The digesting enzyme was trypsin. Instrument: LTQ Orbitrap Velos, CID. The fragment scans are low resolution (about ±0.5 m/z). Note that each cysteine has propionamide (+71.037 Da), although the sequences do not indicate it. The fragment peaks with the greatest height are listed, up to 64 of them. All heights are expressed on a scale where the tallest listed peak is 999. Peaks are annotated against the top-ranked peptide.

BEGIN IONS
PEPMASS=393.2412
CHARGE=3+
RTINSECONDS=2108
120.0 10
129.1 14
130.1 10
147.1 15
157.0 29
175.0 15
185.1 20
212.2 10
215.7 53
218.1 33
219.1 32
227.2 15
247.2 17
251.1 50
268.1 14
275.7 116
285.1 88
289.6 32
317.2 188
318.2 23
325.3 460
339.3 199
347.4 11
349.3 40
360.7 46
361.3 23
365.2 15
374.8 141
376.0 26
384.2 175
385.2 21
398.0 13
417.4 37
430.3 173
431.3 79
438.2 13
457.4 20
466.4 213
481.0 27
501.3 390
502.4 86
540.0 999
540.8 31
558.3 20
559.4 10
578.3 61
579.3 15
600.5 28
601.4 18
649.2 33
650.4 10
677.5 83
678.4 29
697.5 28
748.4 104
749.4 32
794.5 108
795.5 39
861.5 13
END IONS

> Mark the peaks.
215.7 y4++; 218.1 y2; 251.1 y5++; 289.6 b5++; 317.2 y3; 339.3 b6++; 349.3 y7++; 374.8 b7++; 384.2 b3; 385.2 b3 isotope; 430.3 y4; 466.4 y9++; 481.0 b9++; 501.3 y5; 502.4 y5 isotope; 540.0 y10++; 578.3 b5; 579.3 b5 isotope; 600.5 y6; 677.5 b6; 678.4 b6 isotope; 697.5 y7; 748.4 b7; 749.4 b7 isotope; 794.5 y8; 795.5 y8 isotope

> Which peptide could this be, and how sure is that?
- VFHPPVAIVAK	very strong, 99%